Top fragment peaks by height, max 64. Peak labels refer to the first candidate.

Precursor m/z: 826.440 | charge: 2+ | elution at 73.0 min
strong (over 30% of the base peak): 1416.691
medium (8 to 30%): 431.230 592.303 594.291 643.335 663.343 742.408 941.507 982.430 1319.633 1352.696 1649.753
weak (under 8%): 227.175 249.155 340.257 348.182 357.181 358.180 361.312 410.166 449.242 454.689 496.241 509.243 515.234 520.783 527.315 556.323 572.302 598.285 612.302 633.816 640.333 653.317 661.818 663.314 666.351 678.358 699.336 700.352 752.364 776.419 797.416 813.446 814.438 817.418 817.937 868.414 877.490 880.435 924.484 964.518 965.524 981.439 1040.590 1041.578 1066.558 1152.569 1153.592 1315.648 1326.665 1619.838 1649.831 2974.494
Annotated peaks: {"y9": 941.51, "y7": 742.41, "b4-H2O": 431.23, "b5-H2O": 594.29, "y6": 643.34, "b4": 449.24, "y8": 813.45, "p-H2O++": 817.42, "p-NH3++": 817.94, "y10++": 520.78, "y9-NH3": 924.48, "y10": 1040.59, "b5": 612.30}
First choice: ALYTYVQAVDVANPK
Chance of being right: 90%
Molecular formula: C76H118N18O23
Theoretical neutral mass: 1650.8617 Da
Bond coverage: 6 of 14
From protein: Large ribosomal subunit protein eL31 (rpl31, Q9URX6)
Precursor neutral mass: 1650.865 Da

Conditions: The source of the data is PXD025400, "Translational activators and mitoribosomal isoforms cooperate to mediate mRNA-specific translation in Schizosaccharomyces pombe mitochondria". The biological source of the sample is Schizosaccharomyces pombe 927. Sample details: material: mitochondria; extract: anti-cMyc immunoprecipitate. Digest: trypsin. Acquired on timsTOF Pro.